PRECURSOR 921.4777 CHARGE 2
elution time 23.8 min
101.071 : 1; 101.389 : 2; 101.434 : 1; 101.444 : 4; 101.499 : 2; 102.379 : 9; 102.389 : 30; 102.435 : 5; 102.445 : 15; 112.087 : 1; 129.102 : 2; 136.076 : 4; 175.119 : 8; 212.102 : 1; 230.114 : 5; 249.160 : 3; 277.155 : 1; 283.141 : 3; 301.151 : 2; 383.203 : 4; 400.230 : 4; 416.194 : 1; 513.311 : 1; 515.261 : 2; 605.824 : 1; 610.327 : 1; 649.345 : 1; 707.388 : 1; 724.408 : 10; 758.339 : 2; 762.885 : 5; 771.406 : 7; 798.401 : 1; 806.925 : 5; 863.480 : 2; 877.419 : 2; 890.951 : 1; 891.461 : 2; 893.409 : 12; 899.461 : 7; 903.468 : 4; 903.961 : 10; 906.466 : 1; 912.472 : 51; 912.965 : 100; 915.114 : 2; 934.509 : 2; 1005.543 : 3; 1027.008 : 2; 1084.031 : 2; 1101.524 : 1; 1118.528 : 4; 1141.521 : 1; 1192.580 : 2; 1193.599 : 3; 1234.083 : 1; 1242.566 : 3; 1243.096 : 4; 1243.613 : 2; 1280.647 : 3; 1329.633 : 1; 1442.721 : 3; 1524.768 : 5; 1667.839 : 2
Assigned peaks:
175.119	y1 +R
400.230	y3 +PQ
513.311	y4 +L
724.408	y6 +PN
605.824	y11++
649.345	y12++ +S
771.406	y14++ +PF
806.925	y15++ +A
230.114	b2 +QT
301.151	b3 +A
1118.528	b11
1329.633	b13 +PN
1442.721	b14 +L
1667.839	b16 +PQ
383.203	y3-NH3
610.327	y5-NH3
707.388	y6-NH3
863.480	y7-NH3
934.509	y8-NH3
1005.543	y9-NH3
1280.647	y12-NH3
1524.768	y14-NH3
762.885	y14-NH3++
798.401	y15-NH3++
212.102	b2-H2O
283.141	b3-H2O
1101.524	b11-NH3
101.071	a1
912.472	prec-H2O++
912.965	prec-NH3++
112.087	R-NH3 immonium
Suggested sequence: QTAPFSGMAARPNLPQR, near certain, 99%
PTMs: none | Calculated monoisotopic mass: 1840.9366 Da | Precursor error: +2.3 ppm | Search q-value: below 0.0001 | Observed mass: 1840.941 Da | Order not fixed by the main ion series: Q1-T2, P4-F5, G7-R11, P12-N13, P15-Q16

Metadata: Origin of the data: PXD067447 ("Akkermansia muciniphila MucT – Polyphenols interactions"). The sample derives from Akkermansia muciniphila ATCC BAA-835. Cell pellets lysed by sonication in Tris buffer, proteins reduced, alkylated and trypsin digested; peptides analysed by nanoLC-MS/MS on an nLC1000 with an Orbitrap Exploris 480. Experimental condition: strain: MucT (ATCC BAA-835); material: cells; medium: basal medium; treatment: vehicle control; time: 12 h. The peptides result from digestion with trypsin. Recorded with HCD fragmentation (instrument: Orbitrap Exploris 480).